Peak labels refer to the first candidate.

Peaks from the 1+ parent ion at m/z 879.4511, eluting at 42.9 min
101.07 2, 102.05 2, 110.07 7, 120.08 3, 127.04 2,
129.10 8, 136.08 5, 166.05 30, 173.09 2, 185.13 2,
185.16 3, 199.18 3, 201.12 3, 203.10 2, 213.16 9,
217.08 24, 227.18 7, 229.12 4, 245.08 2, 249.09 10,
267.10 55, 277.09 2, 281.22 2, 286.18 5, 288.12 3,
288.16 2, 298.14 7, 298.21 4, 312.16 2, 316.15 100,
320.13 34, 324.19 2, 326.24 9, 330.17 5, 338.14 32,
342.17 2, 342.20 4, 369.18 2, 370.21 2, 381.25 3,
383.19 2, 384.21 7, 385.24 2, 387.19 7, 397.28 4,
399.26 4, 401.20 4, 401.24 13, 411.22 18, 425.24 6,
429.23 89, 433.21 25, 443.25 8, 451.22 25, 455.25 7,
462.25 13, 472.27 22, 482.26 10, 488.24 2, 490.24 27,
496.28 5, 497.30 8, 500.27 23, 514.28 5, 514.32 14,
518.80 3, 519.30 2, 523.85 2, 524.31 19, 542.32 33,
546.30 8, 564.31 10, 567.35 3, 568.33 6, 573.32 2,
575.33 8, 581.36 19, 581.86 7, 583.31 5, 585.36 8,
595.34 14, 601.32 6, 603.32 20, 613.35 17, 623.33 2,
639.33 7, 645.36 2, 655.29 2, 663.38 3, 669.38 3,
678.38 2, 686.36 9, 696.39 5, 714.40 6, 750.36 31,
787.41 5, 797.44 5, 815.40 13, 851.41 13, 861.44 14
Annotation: 166.05 y1 +M[+15.9949]; 267.10 y2 +T; 338.14 y3 +A; 451.22 y4 +L; 564.31 y5 +L; 663.38 y6 +V; 217.08 b2 +SE; 316.15 b3 +V; 429.23 b4 +L; 542.32 b5 +L; 613.35 b6 +A; 714.40 b7 +T; 203.10 y2-CH4SO; 249.09 y2-H2O; 320.13 y3-H2O; 433.21 y4-H2O; 546.30 y5-H2O; 645.36 y6-H2O; 411.22 b4-H2O; 524.31 b5-H2O; 595.34 b6-H2O; 696.39 b7-H2O; 288.16 a3; 401.24 a4; 514.32 a5; 585.36 a6; 861.44 precursor-H2O; 173.09 int AT; 185.13 int LA; 185.16 int VL-CO; 199.18 int LL-CO; 201.12 int EV-CO; 213.16 int VL; 227.18 int LL; 229.12 int EV; 286.18 int LAT; 298.21 int LLA; 324.19 int EVL-H2O; 326.24 int VLL; 342.20 int EVL; 397.28 int VLLA; 399.26 int LLAT; 102.05 E immonium
First choice: SEVLLATM[+15.9949] (prob. 0.99)
Formula: C37H66N8O14S
Monoisotopic mass: 878.4419 Da
Mass error: +2.2 ppm
Matched intensity: 63%
From protein: Nuclear pore complex protein Nup93 (NUP93, Q8N1F7)
Species: Homo sapiens
Observed mass: 878.444 Da
Residues the ladder does not order: S1-E2

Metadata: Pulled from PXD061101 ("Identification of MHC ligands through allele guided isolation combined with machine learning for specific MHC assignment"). The sample was taken from Homo sapiens. Sample details: strain: LP-1; material: cell line MHC class I immunopeptides; extract: 35% acetonitrile C18 elution. Undigested sample; no protease applied. The fragmentation method was HCD, and the measurements were made on Q Exactive.